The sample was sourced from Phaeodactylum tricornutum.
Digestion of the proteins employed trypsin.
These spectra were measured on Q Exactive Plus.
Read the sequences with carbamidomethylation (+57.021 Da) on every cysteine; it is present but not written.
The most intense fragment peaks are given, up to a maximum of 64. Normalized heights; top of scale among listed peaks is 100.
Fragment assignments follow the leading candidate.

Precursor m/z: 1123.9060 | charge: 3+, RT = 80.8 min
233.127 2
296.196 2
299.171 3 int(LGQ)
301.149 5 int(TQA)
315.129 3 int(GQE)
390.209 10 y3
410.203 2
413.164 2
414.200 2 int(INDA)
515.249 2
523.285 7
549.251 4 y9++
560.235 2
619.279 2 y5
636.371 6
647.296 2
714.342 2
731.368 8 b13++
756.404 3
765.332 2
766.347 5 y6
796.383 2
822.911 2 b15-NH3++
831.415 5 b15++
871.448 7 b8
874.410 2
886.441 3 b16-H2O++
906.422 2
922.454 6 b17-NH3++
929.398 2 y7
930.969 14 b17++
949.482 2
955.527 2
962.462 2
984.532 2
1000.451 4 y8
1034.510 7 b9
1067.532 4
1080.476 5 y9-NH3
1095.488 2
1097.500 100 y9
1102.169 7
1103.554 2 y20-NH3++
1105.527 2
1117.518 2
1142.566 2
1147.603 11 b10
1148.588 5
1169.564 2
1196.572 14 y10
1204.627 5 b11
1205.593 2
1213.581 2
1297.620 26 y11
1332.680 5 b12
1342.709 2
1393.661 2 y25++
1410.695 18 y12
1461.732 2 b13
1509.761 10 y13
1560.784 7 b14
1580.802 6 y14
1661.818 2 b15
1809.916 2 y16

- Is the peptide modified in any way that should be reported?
  No modifications to list.

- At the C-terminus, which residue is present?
  Arginine (R).

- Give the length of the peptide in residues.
  Number of residues: 30.

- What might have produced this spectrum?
  KLINDATDYLGQEVTQAVITVPAYFNDSQR
ID confidence: 99%

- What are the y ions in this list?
  y3, y5, y6, y7, y8, y9, y10, y11, y12, y13, y14, y16 and y25.

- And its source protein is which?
  Chaperone protein dnaK (dnaK, A0T0H7), residues 122 to 151.